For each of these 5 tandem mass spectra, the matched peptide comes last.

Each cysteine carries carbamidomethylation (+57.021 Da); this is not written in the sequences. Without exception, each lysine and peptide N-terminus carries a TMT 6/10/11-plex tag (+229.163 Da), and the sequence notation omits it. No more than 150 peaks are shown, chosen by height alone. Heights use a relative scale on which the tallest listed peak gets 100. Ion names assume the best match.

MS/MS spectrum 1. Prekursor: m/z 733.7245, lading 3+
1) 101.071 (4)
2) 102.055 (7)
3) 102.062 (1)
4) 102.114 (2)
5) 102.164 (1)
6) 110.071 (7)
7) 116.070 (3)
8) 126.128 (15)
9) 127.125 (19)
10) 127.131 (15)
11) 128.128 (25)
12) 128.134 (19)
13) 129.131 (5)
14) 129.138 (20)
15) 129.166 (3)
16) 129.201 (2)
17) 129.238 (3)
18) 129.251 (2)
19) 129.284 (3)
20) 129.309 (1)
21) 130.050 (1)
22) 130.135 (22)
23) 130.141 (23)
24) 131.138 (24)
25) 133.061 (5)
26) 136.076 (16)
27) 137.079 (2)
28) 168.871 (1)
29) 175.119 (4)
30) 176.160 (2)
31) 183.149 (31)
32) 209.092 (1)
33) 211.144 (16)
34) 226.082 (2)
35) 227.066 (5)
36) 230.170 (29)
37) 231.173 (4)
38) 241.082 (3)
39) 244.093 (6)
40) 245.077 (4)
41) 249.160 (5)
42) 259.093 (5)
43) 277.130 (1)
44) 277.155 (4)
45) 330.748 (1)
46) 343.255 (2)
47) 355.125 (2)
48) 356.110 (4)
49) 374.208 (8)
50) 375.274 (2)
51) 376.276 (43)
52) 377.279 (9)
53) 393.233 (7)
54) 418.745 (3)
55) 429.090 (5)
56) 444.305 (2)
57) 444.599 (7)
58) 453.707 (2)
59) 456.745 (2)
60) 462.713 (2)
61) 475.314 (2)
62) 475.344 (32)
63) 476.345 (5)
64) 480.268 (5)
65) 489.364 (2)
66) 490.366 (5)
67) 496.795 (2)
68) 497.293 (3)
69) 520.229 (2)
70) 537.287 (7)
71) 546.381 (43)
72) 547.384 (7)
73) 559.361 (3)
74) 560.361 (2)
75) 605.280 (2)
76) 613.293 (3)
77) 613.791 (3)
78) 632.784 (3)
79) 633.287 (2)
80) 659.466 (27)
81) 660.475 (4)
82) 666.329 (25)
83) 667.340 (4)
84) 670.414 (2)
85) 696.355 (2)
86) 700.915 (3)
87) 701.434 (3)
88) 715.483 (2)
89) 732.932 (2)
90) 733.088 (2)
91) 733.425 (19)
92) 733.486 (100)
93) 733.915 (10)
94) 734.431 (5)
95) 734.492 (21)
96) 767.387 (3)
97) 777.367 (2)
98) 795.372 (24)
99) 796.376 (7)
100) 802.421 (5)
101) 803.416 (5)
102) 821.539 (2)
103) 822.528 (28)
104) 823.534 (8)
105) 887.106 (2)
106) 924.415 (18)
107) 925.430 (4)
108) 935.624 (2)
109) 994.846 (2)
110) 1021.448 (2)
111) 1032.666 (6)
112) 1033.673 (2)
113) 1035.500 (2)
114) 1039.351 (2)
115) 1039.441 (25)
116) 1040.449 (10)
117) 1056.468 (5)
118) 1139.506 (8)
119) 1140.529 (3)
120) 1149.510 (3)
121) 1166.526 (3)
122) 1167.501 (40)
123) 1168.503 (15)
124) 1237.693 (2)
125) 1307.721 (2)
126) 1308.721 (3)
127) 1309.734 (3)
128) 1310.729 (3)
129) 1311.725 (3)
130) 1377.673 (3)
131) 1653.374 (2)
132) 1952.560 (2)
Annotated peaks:
y1: 376.28
y2: 475.34
y3: 546.38
y4: 659.47
y5: 822.53
y7: 1032.67
b1: 393.23
b2: 480.27
b3: 537.29
b4: 666.33
b5: 795.37
b6: 924.42
b7: 1039.44
b8: 1167.50
b5-H2O: 777.37
a8: 1139.51
int(PI-CO): 183.15
int(PI): 211.14
int(ED-H2O): 227.07
int(EE-H2O): 241.08
int(DQ): 244.09
int(ED): 245.08
int(IY-CO): 249.16
int(EE): 259.09
int(IY): 277.16
int(PIY): 374.21
immonium Q: 101.07
immonium E: 102.06
immonium Y: 136.08
cleaved tag: 230.17
tag reporter: 126.13
tag reporter: 127.13
tag reporter: 127.13
tag reporter: 128.13
tag reporter: 128.13
tag reporter: 129.13
tag reporter: 129.14
tag reporter: 130.14
tag reporter: 130.14
tag reporter: 131.14
immonium Y isotope: 137.08
cleaved tag isotope: 231.17
y1 isotope: 377.28
y2 isotope: 476.35
y3 isotope: 547.38
y4 isotope: 660.48
b5 isotope: 796.38
y5 isotope: 823.53
y7 isotope: 1033.67
b7 isotope: 1040.45
b8 isotope: 1168.50
Matches:
1. YSGEEEDQPIYLAVK [0.99]

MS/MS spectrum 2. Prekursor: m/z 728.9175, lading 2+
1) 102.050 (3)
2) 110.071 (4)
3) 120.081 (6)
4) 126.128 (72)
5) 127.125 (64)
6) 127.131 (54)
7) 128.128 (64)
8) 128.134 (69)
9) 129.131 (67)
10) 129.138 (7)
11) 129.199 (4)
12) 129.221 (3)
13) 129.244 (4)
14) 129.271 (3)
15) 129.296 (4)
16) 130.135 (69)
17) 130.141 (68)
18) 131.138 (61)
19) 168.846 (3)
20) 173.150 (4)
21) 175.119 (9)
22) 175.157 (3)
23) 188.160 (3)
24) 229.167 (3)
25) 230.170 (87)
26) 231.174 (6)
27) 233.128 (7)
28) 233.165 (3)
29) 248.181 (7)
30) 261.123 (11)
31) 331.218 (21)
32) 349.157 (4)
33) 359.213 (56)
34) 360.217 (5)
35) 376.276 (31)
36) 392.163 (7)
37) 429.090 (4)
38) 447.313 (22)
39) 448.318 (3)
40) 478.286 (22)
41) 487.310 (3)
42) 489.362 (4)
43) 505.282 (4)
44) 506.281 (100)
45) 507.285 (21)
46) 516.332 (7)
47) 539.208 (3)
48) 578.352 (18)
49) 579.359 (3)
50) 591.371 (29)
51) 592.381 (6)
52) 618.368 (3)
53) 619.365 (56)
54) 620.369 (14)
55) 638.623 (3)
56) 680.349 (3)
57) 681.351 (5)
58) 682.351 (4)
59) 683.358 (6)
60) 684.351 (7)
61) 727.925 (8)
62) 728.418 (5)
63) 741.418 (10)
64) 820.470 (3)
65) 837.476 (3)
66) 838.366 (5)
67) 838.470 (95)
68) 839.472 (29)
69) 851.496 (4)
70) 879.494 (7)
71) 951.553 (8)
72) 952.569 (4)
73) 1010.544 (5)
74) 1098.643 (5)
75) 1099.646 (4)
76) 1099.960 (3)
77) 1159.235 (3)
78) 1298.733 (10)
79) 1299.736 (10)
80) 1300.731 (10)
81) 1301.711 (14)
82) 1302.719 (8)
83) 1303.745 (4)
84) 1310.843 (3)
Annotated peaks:
y1: 376.28
y2: 447.31
y3: 578.35
y4: 741.42
y5: 838.47
y6: 951.55
b1: 359.21
b2: 506.28
b3: 619.37
a1: 331.22
a2: 478.29
a3: 591.37
int(PY-CO): 233.13
int(PY): 261.12
int(PYM): 392.16
immonium F: 120.08
cleaved tag: 230.17
tag reporter: 126.13
tag reporter: 127.13
tag reporter: 127.13
tag reporter: 128.13
tag reporter: 128.13
tag reporter: 129.13
tag reporter: 129.14
tag reporter: 130.14
tag reporter: 130.14
tag reporter: 131.14
cleaved tag isotope: 231.17
b1 isotope: 360.22
y2 isotope: 448.32
b2 isotope: 507.29
y3 isotope: 579.36
b3 isotope: 620.37
y5 isotope: 839.47
Matches:
1. EFIPYMAK [0.99]

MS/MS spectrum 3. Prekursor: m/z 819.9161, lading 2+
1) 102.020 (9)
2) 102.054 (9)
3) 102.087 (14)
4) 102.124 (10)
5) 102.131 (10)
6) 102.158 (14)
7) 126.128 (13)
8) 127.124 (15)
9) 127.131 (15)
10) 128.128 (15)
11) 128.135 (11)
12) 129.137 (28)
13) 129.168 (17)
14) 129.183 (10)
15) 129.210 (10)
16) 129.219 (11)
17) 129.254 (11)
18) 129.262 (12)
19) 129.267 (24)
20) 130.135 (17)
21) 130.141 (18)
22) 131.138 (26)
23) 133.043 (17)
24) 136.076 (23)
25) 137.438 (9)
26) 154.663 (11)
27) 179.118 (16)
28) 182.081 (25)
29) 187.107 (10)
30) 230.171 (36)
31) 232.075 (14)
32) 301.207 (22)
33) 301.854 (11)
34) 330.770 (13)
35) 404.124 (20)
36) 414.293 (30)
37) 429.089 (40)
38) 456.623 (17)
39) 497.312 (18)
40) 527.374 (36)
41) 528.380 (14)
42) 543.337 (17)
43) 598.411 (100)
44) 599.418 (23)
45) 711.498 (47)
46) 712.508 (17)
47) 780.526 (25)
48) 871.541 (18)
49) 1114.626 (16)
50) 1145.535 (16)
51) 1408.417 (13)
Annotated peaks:
y1: 182.08
b1: 301.21
b2: 414.29
b3: 527.37
b4: 598.41
b5: 711.50
b6: 871.54
b9: 1114.63
int(CA): 232.08
int(CAGD): 404.12
immonium E: 102.05
immonium C(cam): 133.04
immonium Y: 136.08
cleaved tag: 230.17
tag reporter: 126.13
tag reporter: 127.12
tag reporter: 127.13
tag reporter: 128.13
tag reporter: 128.14
tag reporter: 129.14
tag reporter: 130.14
tag reporter: 130.14
tag reporter: 131.14
b3 isotope: 528.38
b4 isotope: 599.42
b5 isotope: 712.51
Matches:
1. ALLAICAGDVEDY [0.99]

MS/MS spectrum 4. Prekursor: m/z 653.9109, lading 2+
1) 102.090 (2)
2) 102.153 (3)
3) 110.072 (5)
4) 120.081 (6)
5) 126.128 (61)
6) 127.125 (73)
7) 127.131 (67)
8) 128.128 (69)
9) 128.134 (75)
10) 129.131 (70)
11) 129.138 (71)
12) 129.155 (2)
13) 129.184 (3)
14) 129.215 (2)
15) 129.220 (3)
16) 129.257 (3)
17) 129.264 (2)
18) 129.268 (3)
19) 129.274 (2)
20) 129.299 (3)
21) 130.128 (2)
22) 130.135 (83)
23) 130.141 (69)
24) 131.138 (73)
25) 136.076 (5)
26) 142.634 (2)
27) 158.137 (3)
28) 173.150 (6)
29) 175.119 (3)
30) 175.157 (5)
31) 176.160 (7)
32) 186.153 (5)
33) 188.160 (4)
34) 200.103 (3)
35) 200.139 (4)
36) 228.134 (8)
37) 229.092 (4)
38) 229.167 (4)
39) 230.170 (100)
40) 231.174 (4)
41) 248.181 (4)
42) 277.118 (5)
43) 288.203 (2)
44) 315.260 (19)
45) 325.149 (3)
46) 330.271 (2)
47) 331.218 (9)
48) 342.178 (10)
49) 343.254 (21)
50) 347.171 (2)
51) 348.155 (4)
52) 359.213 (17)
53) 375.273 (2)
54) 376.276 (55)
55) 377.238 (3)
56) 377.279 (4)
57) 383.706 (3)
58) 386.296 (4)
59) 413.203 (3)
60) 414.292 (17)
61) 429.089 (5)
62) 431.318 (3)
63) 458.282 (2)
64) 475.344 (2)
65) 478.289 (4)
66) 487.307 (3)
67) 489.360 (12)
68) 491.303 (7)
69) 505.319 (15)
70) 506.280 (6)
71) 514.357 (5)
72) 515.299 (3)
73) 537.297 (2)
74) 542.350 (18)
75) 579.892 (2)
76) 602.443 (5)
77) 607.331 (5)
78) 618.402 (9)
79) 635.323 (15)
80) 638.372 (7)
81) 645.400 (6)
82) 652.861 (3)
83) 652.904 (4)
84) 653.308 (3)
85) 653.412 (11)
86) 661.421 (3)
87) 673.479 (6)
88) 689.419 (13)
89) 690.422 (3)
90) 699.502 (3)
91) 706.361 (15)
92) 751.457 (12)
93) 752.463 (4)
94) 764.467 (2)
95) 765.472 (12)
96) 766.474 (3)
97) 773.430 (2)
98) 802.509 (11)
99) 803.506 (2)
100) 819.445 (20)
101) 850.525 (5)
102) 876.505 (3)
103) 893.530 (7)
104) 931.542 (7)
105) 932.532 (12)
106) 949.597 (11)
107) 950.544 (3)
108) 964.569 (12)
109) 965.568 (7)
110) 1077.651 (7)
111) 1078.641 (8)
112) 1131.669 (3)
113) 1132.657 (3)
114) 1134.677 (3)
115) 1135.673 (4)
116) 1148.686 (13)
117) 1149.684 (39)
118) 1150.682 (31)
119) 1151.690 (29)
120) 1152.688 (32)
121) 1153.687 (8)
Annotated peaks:
y1: 376.28
y2: 505.32
y3: 618.40
y4: 765.47
y5: 893.53
y6: 964.57
b1: 343.25
b2: 414.29
b3: 542.35
b4: 689.42
b5: 802.51
b6: 931.54
y2-H2O: 487.31
y5-NH3: 876.51
a1: 315.26
a2: 386.30
a3: 514.36
a4: 661.42
parent-NH3 2+: 645.40
int(AQF): 347.17
immonium F: 120.08
cleaved tag: 230.17
tag reporter: 126.13
tag reporter: 127.13
tag reporter: 127.13
tag reporter: 128.13
tag reporter: 128.13
tag reporter: 129.13
tag reporter: 129.14
tag reporter: 130.13
tag reporter: 130.14
tag reporter: 130.14
tag reporter: 131.14
cleaved tag isotope: 231.17
y1 isotope: 377.28
b4 isotope: 690.42
y4 isotope: 766.47
b5 isotope: 803.51
y6 isotope: 965.57
Matches:
1. LAQFIEK [0.99]

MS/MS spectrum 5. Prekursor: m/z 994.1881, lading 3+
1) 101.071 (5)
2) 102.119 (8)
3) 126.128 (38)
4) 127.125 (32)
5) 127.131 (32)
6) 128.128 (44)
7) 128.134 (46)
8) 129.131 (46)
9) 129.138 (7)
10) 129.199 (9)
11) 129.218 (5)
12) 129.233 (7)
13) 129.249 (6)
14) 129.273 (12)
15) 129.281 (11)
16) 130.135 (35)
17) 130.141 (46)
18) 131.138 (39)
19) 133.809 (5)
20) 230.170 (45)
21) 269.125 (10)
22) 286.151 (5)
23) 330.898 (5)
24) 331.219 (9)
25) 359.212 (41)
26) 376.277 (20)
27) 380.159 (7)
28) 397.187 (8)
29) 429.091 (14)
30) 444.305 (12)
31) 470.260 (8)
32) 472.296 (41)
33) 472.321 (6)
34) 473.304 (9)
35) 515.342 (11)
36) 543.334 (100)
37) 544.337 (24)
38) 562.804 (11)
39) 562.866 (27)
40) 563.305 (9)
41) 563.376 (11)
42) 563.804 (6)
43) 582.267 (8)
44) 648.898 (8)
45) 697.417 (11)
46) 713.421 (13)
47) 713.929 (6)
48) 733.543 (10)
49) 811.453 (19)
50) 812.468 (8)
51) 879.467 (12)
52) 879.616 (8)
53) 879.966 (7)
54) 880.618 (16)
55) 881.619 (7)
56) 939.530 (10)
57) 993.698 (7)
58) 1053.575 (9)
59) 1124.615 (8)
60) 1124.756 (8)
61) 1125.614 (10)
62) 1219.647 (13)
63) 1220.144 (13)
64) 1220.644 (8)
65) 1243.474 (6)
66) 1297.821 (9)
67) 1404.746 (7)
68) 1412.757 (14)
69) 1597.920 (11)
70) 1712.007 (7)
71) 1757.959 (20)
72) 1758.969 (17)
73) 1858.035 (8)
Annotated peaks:
y1: 376.28
y2: 733.54
y3: 880.62
y5: 1124.76
y5 2+: 562.87
y7 2+: 648.90
y8 2+: 713.42
y11 2+: 879.47
b1: 359.21
b2: 472.30
b3: 543.33
b5: 697.42
b6: 811.45
b7: 939.53
b8: 1053.58
b9: 1124.62
a1: 331.22
a2: 444.31
a3: 515.34
int(PGN): 269.13
int(PGNQ): 397.19
int(PGNQNA): 582.27
immonium Q: 101.07
cleaved tag: 230.17
tag reporter: 126.13
tag reporter: 127.13
tag reporter: 127.13
tag reporter: 128.13
tag reporter: 128.13
tag reporter: 129.13
tag reporter: 129.14
tag reporter: 130.14
tag reporter: 130.14
tag reporter: 131.14
b2 isotope: 473.30
b3 isotope: 544.34
y8 2+ isotope: 713.93
y11 2+ isotope: 879.97
y3 isotope: 881.62
b9 isotope: 1125.61
Matches:
1. EIAPGNQNAVCGDEGDMIFKK [0.99]

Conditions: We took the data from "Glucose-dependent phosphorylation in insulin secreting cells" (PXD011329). The sample under study is from Rattus norvegicus. The study asks how glucose stimulation changes protein phosphorylation and kinase activity over time in insulin-secreting rat beta-cells. INS-1E cells were exposed to high glucose (16.7 mM) or kept at low glucose (2.5 mM) for 5, 30 and 60 min. Samples were TMT10plex-multiplexed, so each run holds several conditions, and both phospho-enriched and non-enriched fractions were analysed. For digestion, trypsin was used. The instrument in this experiment was LTQ Orbitrap Elite.